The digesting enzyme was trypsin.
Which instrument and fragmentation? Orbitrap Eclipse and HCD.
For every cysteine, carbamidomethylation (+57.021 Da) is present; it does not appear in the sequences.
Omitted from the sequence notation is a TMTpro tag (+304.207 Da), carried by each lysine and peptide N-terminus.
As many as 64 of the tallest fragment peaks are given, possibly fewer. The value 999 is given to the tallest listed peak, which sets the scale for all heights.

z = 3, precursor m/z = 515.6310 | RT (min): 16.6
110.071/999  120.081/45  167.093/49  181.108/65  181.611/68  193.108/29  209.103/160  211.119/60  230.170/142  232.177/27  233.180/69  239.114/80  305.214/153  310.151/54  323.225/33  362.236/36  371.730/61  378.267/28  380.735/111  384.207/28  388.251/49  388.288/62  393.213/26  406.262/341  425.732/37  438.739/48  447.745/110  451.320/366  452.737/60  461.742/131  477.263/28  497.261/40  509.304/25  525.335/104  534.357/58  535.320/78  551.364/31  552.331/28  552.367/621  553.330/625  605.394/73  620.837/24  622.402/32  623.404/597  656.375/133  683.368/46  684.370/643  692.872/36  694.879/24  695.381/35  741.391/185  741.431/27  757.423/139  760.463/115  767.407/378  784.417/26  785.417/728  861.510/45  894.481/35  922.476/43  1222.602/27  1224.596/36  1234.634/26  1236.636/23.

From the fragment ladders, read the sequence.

With a charge of 3+, the precursor at m/z 515.6310 amounts to 1543.871 Da as a neutral molecule.

Stepping through the y ions from the C-terminus, beginning from water plus a proton (19.018):
y1 451.320: +432.302 = K(+304.21)
y2 552.367: +101.047 = T
y3 623.404: +71.037 = A
y4 760.463: +137.059 = H
y5 861.510: +101.047 = T
From the last y ion up to MH+: 683.37 = a gap of unknown composition

The b series is read from the N-terminus and starts from a proton (1.007):
b1 406.262: +405.255 = T with the terminal +304.21
b2 553.330: +147.068 = F
b3 684.370: +131.040 = M
b4 785.417: +101.047 = T
b5 922.476: +137.059 = H
Between the last b ion and the whole peptide (MH+ - H2O): 604.39 = a gap of unknown composition

The matched sequence, TFMTHATK, has a theoretical mass of 1543.868 Da.

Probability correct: 99%
Interpreted peaks: 110.071 imm. H; 785.417 b4; 684.370 b3; 553.330 b2; 552.367 y2; 623.404 y3; 767.407 b4-H2O; 451.320 y1; 406.262 b1; 209.103 internal HA; 305.214 cleaved tag; 757.423 a4; 656.375 a3; 461.742 b5++; 760.463 y4; 380.735 y4++; 525.335 a2; 239.114 internal TH; 535.320 b2-H2O; 605.394 y3-H2O; 181.108 internal HA-CO; 371.730 y4-H2O++; 452.737 b5-H2O++; 211.119 internal TH-CO; 534.357 y2-H2O; 310.151 internal THA; 120.081 imm. F; 861.510 y5; 922.476 b5; 497.261 b6++; 894.481 a5; 378.267 a1